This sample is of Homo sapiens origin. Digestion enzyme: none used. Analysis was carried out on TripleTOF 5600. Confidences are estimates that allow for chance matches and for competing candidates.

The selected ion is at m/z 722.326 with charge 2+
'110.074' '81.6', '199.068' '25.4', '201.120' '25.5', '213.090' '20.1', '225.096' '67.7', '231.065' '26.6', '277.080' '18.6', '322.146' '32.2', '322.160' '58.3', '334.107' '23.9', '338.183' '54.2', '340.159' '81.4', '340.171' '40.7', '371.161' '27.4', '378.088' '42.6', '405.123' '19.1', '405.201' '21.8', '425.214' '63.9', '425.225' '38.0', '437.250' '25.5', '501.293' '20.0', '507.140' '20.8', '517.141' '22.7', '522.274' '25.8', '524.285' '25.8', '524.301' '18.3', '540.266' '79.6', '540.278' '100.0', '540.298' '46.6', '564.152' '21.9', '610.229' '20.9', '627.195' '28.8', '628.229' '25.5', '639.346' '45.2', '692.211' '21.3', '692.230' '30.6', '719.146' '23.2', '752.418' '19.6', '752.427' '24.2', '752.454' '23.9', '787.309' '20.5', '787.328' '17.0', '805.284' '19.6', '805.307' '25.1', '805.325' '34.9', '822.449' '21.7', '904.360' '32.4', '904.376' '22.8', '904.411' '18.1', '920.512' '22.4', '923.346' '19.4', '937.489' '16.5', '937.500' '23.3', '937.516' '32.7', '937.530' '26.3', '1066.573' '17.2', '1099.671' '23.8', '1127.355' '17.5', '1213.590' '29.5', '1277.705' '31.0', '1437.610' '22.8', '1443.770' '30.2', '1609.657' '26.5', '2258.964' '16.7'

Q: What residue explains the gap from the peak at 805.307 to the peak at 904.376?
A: The gap is 99.069, which matches valine (V), residue mass 99.068.

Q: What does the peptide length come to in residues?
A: It contains 13 residues.

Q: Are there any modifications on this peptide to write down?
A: Yes. On the peptide: oxidation on M3.

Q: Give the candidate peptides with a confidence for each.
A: DDM(+15.99)EGQLVSIHSP
P(correct): 99%
Other contenders: none close

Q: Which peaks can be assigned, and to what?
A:
m/z 540.278: y5
m/z 110.074: H immonium
m/z 340.159: y3
m/z 425.214: SIHS internal
m/z 338.183: SIH internal
m/z 639.346: y6
m/z 937.516: y9
m/z 322.146: y3-H2O
m/z 1213.590: y11
m/z 231.065: b2
m/z 522.274: y5-H2O
m/z 437.250: VSIH internal
m/z 805.307: b7
m/z 752.427: y7
m/z 334.107: M(+15.99)EG internal
m/z 904.376: b8
m/z 564.152: b5
m/z 692.211: b6
m/z 507.140: b4
m/z 1066.573: y10

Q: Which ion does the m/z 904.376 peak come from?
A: The peak at m/z 904.376 is assigned to b8, which represents the first 8 residues (DDMEGQLV), charge 1+.

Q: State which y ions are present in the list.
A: y3, y5, y6, y7, y9, y10 and y11.

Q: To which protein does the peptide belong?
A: Low affinity immunoglobulin epsilon Fc receptor (FCER2, P06734), residues 192 to 204.

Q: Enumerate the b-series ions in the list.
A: b2, b4, b5, b6, b7 and b8.